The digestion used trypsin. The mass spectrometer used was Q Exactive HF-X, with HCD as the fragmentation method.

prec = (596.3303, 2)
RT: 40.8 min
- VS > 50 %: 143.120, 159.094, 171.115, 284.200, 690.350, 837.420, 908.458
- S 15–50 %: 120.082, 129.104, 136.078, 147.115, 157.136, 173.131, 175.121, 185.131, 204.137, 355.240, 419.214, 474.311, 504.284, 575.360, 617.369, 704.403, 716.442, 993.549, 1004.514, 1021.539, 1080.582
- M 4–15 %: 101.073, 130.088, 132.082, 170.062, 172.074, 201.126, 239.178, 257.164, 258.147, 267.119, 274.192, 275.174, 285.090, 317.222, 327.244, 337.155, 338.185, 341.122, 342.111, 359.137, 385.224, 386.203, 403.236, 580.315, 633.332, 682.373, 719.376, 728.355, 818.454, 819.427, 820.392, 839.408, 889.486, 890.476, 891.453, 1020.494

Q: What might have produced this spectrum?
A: AVIAFGETQQK
Probability: 99%

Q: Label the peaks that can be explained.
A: 837.420 y7 | 908.458 y8 | 143.120 a2 | 171.115 b2 | 690.350 y6 | 284.200 b3 | 1021.539 y9 | 1004.514 y9-NH3 | 129.104 y1-H2O | 185.131 int IA | 504.284 y4 | 120.082 immonium F | 157.136 int IA-CO | 355.240 b4 | 147.115 y1 | 419.214 y7++ | 275.174 y2 | 258.147 y2-NH3 | 633.332 y5 | 403.236 y3 | 130.088 y1-NH3 | 257.164 y2-H2O | 327.244 a4 | 385.224 y3-H2O | 820.392 y7-NH3 | 101.073 immonium Q

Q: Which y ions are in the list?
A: y1, y2, y3, y4, y5, y6, y7, y8 and y9.